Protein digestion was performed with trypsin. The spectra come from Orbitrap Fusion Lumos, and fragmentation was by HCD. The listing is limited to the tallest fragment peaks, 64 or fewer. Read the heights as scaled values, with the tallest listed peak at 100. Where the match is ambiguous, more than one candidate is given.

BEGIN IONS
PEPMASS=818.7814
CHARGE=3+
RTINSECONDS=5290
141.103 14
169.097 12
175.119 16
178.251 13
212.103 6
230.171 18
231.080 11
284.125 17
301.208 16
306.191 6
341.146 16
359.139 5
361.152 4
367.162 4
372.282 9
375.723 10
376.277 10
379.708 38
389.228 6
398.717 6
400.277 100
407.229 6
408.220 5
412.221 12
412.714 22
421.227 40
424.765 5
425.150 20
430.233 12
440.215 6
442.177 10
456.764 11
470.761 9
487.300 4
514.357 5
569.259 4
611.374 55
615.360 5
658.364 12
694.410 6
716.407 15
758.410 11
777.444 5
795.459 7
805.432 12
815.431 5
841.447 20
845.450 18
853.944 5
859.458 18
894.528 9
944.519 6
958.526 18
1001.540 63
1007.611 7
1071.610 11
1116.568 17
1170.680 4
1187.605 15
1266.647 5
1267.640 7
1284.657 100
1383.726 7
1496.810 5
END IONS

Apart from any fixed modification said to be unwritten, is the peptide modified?
The answer is yes: a TMT 6/10/11-plex tag on the N-terminus and oxidation on M5.

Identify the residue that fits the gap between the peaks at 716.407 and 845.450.
The spacing of 129.043 matches glutamate (E), whose residue mass is 129.043.

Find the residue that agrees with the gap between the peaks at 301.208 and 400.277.
For a gap of 99.069, the match is valine (V), with residue mass 99.068.

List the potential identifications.
1) [TMT6plex]-AVPNM[Oxidation]TVLVPADGVETQQAIR	almost certain

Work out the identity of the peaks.
141.103 = internal PA-CO; 169.097 = internal PA; 175.119 = y1+; 212.103 = internal PN; 230.171 = tag ion; 284.125 = internal PAD; 301.208 = b1+; 341.146 = internal PADG; 359.139 = internal PNM[Oxidation]; 372.282 = a2+; 400.277 = b2+; 440.215 = internal PADGV; 487.300 = y4+; 569.259 = internal PADGVE; 611.374 = b4+; 615.360 = y5+; 694.410 = b5-CH4SO+; 716.407 = y6+; 758.410 = b5+; 795.459 = b6-CH4SO+; 841.447 = b6-H2O+; 845.450 = y7+; 859.458 = b6+; 894.528 = b7-CH4SO+; 944.519 = y8+; 958.526 = b7+; 1001.540 = y9+; 1007.611 = b8-CH4SO+; 1071.610 = b8+; 1116.568 = y10+; 1170.680 = b9+; 1187.605 = y11+; 1266.647 = y12-H2O+; 1267.640 = y12-NH3+; 1284.657 = y12+; 1383.726 = y13+; 1496.810 = y14+

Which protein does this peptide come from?
Transketolase central region (Dhaf_4744, B8FYY7), residues 129 to 149.

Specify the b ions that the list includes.
b1, b2, b4, b5, b6, b7, b8 and b9.

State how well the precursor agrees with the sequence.
The calculated m/z comes out at 818.7790, for an error of +3.0 ppm.

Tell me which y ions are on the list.
y1, y4, y5, y6, y7, y8, y9, y10, y11, y12, y13 and y14.